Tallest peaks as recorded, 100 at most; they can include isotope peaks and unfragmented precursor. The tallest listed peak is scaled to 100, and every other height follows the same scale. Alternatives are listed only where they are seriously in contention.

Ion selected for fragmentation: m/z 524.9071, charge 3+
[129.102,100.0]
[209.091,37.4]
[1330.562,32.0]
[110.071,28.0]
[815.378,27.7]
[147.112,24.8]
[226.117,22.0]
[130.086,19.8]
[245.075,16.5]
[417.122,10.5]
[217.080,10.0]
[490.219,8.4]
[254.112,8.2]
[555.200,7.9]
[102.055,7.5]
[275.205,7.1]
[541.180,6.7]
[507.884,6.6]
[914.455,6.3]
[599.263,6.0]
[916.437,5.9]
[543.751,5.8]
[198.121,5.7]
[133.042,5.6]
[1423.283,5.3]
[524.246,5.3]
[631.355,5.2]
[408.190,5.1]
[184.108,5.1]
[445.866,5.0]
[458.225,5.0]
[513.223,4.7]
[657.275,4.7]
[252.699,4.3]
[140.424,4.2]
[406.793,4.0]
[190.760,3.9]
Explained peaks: 147.112: y1, 275.205: y2, 815.378: y6, 408.190: y6++, 914.455: y7, 543.751: y9++, 1330.562: y11, 129.102: y1-H2O, 130.086: y1-NH3, 599.263: y10-H2O++, 657.275: y11-NH3++, 226.117: b2-NH3, 217.080: internal DE-CO, 245.075: internal DE, 417.122: internal DEGD, 541.180: internal C[Carbamidomethyl]NHE, 102.055: immonium E, 110.071: immonium H, 133.042: immonium C(cam)
Peptide matches:
#1 NKDEGDVC[Carbamidomethyl]NHEKK - secure
Modifications: carbamidomethylation on C8; Theoretical neutral mass: 1571.6998 Da; Matched intensity: 72%; Taxon: Homo sapiens; Precursor neutral mass: 1571.699 Da

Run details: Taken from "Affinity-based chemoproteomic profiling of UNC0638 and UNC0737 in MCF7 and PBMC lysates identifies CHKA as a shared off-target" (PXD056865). Sample origin: Homo sapiens. Conditions of this sample: strain: peripheral blood mononuclear cells; material: whole cell lysate; extract: affinity pull-down on immobilised UNC0965 (biotinylated UNC0638). Digestion enzyme: trypsin. The instrument in this experiment was Q Exactive. Multiply charged fragments may be listed at their singly charged m/z, since the data were charge-deconvoluted.